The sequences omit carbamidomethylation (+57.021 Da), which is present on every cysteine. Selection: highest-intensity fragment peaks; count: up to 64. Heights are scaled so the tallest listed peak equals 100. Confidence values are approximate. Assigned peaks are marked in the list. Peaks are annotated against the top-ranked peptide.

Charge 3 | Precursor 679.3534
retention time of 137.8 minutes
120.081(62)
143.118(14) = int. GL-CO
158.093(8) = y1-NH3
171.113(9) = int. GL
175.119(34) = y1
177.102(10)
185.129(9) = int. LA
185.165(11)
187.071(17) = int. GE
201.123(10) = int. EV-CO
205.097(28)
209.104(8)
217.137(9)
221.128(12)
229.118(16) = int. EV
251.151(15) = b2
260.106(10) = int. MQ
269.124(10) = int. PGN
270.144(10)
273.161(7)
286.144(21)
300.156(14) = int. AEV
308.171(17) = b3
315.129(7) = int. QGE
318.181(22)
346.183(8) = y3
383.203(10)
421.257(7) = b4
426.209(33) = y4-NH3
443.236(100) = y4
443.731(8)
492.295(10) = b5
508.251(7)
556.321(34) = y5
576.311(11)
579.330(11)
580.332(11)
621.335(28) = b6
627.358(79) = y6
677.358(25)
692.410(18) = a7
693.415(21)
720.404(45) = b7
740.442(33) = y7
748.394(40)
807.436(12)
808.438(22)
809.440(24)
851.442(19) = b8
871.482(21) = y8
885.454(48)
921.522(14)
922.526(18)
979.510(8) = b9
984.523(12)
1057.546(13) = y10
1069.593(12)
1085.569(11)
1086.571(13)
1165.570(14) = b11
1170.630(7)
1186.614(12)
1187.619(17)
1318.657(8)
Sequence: IHGLAEVMQGEMIALPGNR
How sure: very strong
Alternative assignments: nothing close
Explained intensity: 54%
Source protein: ATP synthase subunit alpha (atpA, B4F0E5)
Protein's organism: Proteus mirabilis
Order taken from the database: I1-H2, G10-E11, G17-N18
Another precursor seems to contribute: FGIVEGLMTTVHATTATQR/3 at m/z 678.35, with b2 205.097, b3 318.181, y5 576.311, y6 677.358, y7 748.394, y8 885.454, y9 984.523, y10 1085.569, y11 1186.614

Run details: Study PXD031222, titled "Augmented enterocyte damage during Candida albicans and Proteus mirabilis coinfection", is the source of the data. Species listed for the study: Candida albicans and Proteus mirabilis HI4320. Pellets were bead-beaten in SDS lysis buffer; supernatants were concentrated on C4 SPE. Proteins were reduced, alkylated, acetone-precipitated and digested with trypsin/LysC. Nano-LC on a 50 cm C18 column, positive ESI, Q Exactive HF data-dependent Top15 HCD, label-free. Sample details: strain: HI4320; medium: KBM cell culture medium; treatment: none (unconditioned medium); time: 5 h. Peptides were generated by digestion with trypsin. The experiment used Q Exactive HF as its mass spectrometer.